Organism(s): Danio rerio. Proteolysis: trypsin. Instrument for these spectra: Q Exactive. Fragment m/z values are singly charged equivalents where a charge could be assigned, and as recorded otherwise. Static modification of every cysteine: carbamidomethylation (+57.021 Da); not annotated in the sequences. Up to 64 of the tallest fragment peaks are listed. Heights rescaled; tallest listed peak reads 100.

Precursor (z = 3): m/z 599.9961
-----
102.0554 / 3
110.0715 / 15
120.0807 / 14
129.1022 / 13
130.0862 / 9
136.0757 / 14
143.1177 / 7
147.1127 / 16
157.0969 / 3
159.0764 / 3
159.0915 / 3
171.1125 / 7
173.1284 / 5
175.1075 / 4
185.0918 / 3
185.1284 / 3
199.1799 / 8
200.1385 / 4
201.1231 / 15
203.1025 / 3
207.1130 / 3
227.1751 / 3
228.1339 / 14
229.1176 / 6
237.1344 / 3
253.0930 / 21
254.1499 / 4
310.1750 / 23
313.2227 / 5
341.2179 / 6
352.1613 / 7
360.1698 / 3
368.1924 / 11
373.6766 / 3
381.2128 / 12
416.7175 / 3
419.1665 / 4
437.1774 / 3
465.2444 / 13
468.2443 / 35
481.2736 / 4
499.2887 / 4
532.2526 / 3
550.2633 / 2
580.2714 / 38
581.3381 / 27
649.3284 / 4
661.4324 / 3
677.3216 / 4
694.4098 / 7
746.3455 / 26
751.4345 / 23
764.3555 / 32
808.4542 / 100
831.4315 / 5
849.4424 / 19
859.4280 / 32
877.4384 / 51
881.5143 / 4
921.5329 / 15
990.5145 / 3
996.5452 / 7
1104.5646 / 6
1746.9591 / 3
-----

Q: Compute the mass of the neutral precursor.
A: By the relation M = (m/z − 1.00728) × 3, M is 1796.966 Da.

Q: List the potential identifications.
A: DLVHDPSLLGGIISAYK (confidence 99%)

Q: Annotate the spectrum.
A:
110.07: Imm-H
129.10: y_1-H2O
130.09: y_1-NH3
136.08: Imm-Y
143.12: LG-CO internal
147.11: y_1
157.10: PS-CO internal
159.08: SA internal
171.11: LG internal
185.09: PS internal
199.18: LL-CO internal
201.12: a_2
227.18: LL internal
228.13: LGG internal
229.12: b_2
237.13: VH internal
253.09: HD internal
310.18: y_2
341.22: LLGG internal
352.16: VHD internal
373.68: b_7-H2O++
381.21: y_3
437.18: HDPS internal
465.24: b_4
468.24: y_4
580.27: b_5
649.33: a_6
677.32: b_6
694.41: y_6
746.35: b_7-H2O
751.43: y_7
764.36: b_7
808.45: y_8
849.44: a_8
859.43: b_8-H2O
877.44: b_8
921.53: y_9
990.51: b_9
1104.56: b_11

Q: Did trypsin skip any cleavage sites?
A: Missed sites: 0.

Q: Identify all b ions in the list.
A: b2, b4, b5, b6, b7, b8, b9 and b11.

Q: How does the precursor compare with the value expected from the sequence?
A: Expected m/z 599.9964; deviation -0.4 ppm.